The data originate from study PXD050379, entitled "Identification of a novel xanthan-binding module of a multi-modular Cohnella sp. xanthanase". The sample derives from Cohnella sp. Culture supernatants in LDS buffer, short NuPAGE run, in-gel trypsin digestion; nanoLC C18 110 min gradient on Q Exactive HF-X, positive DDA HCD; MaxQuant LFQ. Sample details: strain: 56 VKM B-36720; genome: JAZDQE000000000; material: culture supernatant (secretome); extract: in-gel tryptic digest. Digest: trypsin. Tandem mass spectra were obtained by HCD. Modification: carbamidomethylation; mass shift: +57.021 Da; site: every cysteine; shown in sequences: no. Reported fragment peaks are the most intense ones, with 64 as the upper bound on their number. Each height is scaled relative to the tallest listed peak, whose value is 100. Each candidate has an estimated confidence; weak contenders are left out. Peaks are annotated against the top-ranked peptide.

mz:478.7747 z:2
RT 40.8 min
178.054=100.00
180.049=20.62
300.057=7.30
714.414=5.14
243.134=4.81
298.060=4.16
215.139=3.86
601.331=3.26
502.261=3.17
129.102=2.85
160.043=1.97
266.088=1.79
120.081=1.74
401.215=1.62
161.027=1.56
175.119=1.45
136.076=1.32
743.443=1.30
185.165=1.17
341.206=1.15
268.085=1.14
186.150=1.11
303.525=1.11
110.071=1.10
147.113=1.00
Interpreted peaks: 175.119 is y1 +R | 401.215 is y3 +PE | 502.261 is y4 +T | 601.331 is y5 +V | 714.414 is y6 +I | 243.134 is b2 +LE | 215.139 is a2
Candidate: LEIVTPER 90%
Modifications: none
Chemical formula: C42H73N11O14
Calculated monoisotopic mass: 955.5338 Da
Share of listed intensity explained: 13%
Bonds covered: 5 of 7
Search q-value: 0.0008
Neutral mass: 955.535 Da
Residues the ladder does not order: L1-E2, P6-E7